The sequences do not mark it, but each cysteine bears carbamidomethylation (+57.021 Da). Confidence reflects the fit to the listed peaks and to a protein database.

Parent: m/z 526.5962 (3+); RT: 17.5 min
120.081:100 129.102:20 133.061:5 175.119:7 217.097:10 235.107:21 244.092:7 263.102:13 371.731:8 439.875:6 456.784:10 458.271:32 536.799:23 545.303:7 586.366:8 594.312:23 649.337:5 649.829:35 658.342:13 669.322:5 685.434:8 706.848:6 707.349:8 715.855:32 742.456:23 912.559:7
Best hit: FDQDCGIGVKPVSR, probability 99%
Molecular formula: C67H108N20O22S | Share of listed intensity explained: 88% | Cleavages seen: 10 of 13 | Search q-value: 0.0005 | Order not shown by the fragments: G6-I7, P11-S13
Ions assigned:
| m/z | ion |
|---|---|
| 175.119 | y1+ |
| 458.271 | y4+ |
| 586.366 | y5+ |
| 685.434 | y6+ |
| 742.456 | y7+ |
| 371.731 | y7++ |
| 912.559 | y9+ |
| 456.784 | y9++ |
| 536.799 | y10++ |
| 594.312 | y11++ |
| 658.342 | y12++ |
| 715.855 | y13++ |
| 263.102 | b2+ |
| 649.337 | y12-H2O++ |
| 649.829 | y12-NH3++ |
| 706.848 | y13-H2O++ |
| 707.349 | y13-NH3++ |
| 235.107 | a2+ |
| 244.092 | internal DQ |
| 120.081 | Imm-F |

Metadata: Sample details: material: biological traces on historical clothing; extract: SDS-PAGE single band, trypsin digest. The protein sample was treated with trypsin for digestion. The experiment used Orbitrap Astral as its mass spectrometer.